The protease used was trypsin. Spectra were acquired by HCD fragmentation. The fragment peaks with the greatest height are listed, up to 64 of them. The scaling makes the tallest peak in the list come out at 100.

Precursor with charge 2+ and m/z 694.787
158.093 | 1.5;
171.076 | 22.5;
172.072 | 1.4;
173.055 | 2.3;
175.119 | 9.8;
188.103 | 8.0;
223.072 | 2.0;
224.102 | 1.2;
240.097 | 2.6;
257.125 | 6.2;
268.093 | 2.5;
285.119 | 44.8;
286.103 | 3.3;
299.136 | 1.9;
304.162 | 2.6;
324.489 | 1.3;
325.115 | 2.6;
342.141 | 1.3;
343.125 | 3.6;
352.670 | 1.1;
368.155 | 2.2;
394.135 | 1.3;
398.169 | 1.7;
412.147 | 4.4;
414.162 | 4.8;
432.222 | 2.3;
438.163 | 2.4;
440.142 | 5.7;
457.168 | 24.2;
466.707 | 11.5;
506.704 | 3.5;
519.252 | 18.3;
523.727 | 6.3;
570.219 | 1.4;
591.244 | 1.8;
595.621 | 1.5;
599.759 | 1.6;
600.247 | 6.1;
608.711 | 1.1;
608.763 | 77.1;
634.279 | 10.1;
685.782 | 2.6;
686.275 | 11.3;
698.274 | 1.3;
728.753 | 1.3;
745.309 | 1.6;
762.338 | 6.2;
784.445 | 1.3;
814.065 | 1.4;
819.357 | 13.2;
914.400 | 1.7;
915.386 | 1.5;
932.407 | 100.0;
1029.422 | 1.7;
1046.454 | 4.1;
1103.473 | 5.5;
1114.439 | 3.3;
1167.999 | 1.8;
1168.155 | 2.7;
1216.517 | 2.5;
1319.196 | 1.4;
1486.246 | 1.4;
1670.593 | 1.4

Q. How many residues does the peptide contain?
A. The peptide has 13 residues.

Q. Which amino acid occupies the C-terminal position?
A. Arginine [R].

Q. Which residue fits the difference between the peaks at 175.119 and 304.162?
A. The separation is 129.043, consistent with glutamate (E) at residue mass 129.043.

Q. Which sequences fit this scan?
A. GDP(+15.99)GNP(+15.99)GQDSQER
Chance of being right: 90%

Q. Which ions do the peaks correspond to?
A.
* 158.093 = y1-17
* 171.076 = internal P(+15.99)G
* 172.072 = internal GN
* 173.055 = b2
* 175.119 = y1
* 268.093 = b3-18
* 285.119 = internal P(+15.99)GN
* 286.103 = b3
* 299.136 = internal P(+15.99)GQ
* 304.162 = y2
* 325.115 = b4-18
* 342.141 = internal GNP(+15.99)G
* 343.125 = b4
* 398.169 = internal P(+15.99)GNP(+15.99)
* 414.162 = internal P(+15.99)GQD
* 432.222 = y3
* 440.142 = b5-17
* 457.168 = b5
* 466.707 = y8(2+)
* 519.252 = y4
* 523.727 = y9(2+)
* 570.219 = b6
* 599.759 = y11-18(2+)
* 600.247 = y11-17(2+)
* 608.763 = y11(2+)
* 634.279 = y5
* 685.782 = parent-18(2+)
* 686.275 = parent-17(2+)
* 745.309 = y6-17
* 762.338 = y6
* 819.357 = y7
* 914.400 = y8-18
* 915.386 = y8-17
* 932.407 = y8
* 1029.422 = y9-17
* 1046.454 = y9
* 1103.473 = y10
* 1216.517 = y11

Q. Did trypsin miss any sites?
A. Zero missed sites.